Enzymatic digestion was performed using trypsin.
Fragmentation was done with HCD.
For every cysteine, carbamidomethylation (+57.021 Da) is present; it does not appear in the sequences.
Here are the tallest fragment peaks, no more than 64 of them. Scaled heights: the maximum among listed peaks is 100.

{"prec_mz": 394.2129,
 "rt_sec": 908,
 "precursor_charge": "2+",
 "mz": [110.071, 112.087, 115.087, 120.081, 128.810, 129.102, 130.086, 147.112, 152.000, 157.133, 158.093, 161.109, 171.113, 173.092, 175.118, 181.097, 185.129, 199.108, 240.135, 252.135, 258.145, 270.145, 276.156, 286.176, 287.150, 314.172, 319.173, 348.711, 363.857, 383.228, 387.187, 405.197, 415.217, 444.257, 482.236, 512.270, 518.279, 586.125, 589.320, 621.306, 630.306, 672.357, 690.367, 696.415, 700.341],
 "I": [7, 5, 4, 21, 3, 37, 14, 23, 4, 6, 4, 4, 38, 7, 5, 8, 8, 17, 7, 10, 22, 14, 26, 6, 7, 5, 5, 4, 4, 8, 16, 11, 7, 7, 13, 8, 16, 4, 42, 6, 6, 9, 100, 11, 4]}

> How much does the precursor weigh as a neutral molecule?
The expression (m/z − 1.00728) × 2 evaluates to 786.411 Da.

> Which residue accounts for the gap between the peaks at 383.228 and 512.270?
Gap of 129.042 observed, consistent with residue mass 129.043 for glutamate (E).

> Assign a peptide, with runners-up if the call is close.
PTALEEK (prob. 99%)

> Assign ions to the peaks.
129.10 is y1-H2O, 130.09 is y1-NH3, 147.11 is y1, 157.13 is AL-CO internal, 171.11 is a2, 173.09 is TA internal, 181.10 is b2-H2O, 185.13 is AL internal, 199.11 is b2, 252.14 is b3-H2O, 258.15 is y2-H2O, 270.15 is b3, 276.16 is y2, 286.18 is TAL internal, 314.17 is ALE internal, 383.23 is b4, 387.19 is y3-H2O, 405.20 is y3, 415.22 is TALE internal, 512.27 is b5, 518.28 is y4, 589.32 is y5, 672.36 is y6-H2O, 690.37 is y6

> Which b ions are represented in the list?
b2, b3, b4 and b5.